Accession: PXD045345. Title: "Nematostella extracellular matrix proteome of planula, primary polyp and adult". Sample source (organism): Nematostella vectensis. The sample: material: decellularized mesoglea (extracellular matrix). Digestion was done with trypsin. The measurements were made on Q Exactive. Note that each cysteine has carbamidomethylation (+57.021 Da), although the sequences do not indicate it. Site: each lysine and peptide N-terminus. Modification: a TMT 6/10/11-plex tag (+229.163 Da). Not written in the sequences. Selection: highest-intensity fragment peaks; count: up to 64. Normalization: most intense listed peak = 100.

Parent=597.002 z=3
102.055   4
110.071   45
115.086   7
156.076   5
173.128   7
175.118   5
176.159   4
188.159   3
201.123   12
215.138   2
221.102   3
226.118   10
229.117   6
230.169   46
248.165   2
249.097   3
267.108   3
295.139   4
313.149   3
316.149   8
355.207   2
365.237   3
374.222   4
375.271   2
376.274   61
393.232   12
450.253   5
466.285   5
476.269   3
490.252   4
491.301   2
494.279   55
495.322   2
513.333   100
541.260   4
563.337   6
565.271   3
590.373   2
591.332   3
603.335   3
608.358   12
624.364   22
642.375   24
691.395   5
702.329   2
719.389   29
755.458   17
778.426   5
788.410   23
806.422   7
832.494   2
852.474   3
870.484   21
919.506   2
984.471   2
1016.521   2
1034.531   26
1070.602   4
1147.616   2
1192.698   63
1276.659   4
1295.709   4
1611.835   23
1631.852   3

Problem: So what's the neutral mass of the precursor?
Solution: Multiplying (m/z − 1.00728) by 3 gives a neutral mass of 1787.984 Da.

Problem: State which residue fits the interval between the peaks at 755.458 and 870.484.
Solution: The step is 115.026; aspartate (D) has residue mass 115.027 and matches it.

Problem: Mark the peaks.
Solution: y2 at 513.333 | y1 at 376.274 | b2 at 494.279 | intact tag at 230.169 | imm H at 110.071 | b4 at 719.389 | b7 at 1034.531 | y3 at 642.375 | b5-H2O at 788.410 | y3-H2O at 624.364 | y5 at 870.484 | y4 at 755.458 | b1 at 393.232 | int(SI) at 201.123 | int(PQ) at 226.118 | int(SID) at 316.149 | b5 at 806.422 | int(SI-CO) at 173.128 | a3 at 563.337 | int(ID) at 229.117 | a4 at 691.395 | a5 at 778.426 | a2 at 466.285 | y9 at 1295.709 | y7 at 1070.602 | imm E at 102.055 | int(PQSID) at 541.260 | int(PQS-H2O) at 295.139 | b9 at 1276.659 | int(EH-H2O) at 249.097 | a1 at 365.237 | int(EH) at 267.108 | b2-H2O at 476.269 | b3 at 591.332 | y5-H2O at 852.474 | int(PQS) at 313.149 | b8 at 1147.616 | b7-H2O at 1016.521 | b6 at 919.506 | y2-H2O at 495.322

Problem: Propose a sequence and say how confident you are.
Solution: YTPQSIDLEHK
ID confidence: 0.99

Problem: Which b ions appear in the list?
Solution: b1, b2, b3, b4, b5, b6, b7, b8 and b9.

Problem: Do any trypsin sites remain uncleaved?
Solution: Count: 0.

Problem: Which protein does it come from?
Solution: Intraflagellar transport protein 46 homolog (NEMVEDRAFT_v1g174974, A7SW83), residues 109 to 119.

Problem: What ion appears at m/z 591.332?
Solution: The peak at m/z 591.332 is the ion b3, which here means the first 3 residues (YTP), charge 1+.